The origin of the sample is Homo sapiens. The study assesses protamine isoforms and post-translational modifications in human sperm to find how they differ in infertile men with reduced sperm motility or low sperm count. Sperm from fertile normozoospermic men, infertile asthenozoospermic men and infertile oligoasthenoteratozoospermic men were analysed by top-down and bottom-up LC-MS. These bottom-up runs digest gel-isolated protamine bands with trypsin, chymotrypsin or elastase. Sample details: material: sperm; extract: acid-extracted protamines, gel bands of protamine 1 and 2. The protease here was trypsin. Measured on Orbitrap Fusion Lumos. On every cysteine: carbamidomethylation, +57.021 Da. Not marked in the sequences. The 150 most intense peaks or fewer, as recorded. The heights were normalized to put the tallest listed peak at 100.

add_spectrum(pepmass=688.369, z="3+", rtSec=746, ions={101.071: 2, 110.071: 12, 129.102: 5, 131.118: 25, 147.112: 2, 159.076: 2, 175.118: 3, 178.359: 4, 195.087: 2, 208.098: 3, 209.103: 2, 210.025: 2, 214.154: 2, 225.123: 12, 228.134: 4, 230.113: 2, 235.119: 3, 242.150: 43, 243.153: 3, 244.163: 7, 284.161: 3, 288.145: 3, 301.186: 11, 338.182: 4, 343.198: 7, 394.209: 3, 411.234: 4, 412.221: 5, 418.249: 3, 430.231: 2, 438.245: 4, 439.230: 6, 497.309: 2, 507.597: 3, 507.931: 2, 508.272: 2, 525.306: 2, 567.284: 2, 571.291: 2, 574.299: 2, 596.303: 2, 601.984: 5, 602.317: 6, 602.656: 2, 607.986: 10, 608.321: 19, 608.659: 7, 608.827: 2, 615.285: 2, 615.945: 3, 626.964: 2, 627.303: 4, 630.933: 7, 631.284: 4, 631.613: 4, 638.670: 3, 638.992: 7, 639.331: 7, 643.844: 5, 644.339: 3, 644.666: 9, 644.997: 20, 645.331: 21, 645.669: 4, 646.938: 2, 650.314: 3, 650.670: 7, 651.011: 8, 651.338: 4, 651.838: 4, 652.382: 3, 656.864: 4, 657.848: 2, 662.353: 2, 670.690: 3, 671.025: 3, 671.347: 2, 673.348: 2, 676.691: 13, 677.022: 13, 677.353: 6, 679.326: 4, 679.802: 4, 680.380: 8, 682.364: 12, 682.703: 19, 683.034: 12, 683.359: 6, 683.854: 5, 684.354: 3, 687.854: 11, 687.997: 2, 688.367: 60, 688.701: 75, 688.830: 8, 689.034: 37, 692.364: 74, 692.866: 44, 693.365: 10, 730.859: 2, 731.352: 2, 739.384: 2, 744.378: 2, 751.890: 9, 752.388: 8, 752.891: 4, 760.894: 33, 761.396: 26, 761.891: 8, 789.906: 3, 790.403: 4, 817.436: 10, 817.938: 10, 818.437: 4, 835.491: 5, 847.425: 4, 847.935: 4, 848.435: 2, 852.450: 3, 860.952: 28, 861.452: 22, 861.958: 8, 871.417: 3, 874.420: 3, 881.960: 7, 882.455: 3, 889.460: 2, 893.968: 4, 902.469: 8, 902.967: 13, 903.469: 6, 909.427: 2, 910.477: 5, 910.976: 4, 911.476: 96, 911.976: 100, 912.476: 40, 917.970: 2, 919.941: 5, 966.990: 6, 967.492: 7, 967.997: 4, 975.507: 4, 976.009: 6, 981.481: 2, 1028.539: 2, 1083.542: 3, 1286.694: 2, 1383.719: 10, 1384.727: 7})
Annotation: 147.112: y1, 244.163: y2, 301.186: y3, 438.245: y4, 835.491: y7, 418.249: y7++, 608.321: y10++, 643.844: y11++, 1383.719: y12, 692.364: y12++, 760.894: y13++, 817.436: y14++, 860.952: y15++, 911.476: y16++, 607.986: y16+++, 975.507: y17++, 650.670: y17+++, 242.150: b2, 343.198: b3, 430.231: b4, 881.960: b15++, 910.477: b16++, 129.102: y1-H2O, 284.161: y3-NH3, 751.890: y13-H2O++, 902.469: y16-H2O++, 902.967: y16-NH3++, 966.990: y17-NH3++, 225.123: b2-NH3, 412.221: b4-H2O, 525.306: b5-H2O, 214.154: a2, 682.364: precursor-H2O+++, 688.367: precursor+++, 195.087: internal HG, 209.103: internal AH, 230.113: internal QT, 235.119: internal HP, 338.182: internal SLH, 439.230: internal TSLH, 101.071: immonium Q, 110.071: immonium H, 243.153: b2 iso1, 608.827: y10++ iso1, 682.703: precursor-H2O+++ iso1, 683.034: precursor-H2O+++ iso2, 688.701: precursor+++ iso1, 689.034: precursor+++ iso2, 692.866: y12++ iso1, 693.365: y12++ iso2, 752.388: y13-H2O++ iso1, 752.891: y13-H2O++ iso2, 761.396: y13++ iso1, 761.891: y13++ iso2, 817.938: y14++ iso1, 818.437: y14++ iso2, 861.452: y15++ iso1, 861.958: y15++ iso2, 882.455: b15++ iso1, 903.469: y16-NH3++ iso1, 910.976: b16++ iso1, 911.976: y16++ iso1, 912.476: y16++ iso2, 967.492: y17-NH3++ iso1, 967.997: y17-NH3++ iso2, 976.009: y17++ iso1, 1384.727: y12 iso1
Best match: LQTSLHPAHQDRLQHGPK, probability 99%
Elemental formula: C89H143N31O26; Matched intensity: 73%; Bonds covered: 13 of 17; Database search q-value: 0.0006; Protein match: Semenogelin-2 (SEMG2, Q02383); Species: Homo sapiens; Order taken from the database: H9-D11, R12-Q14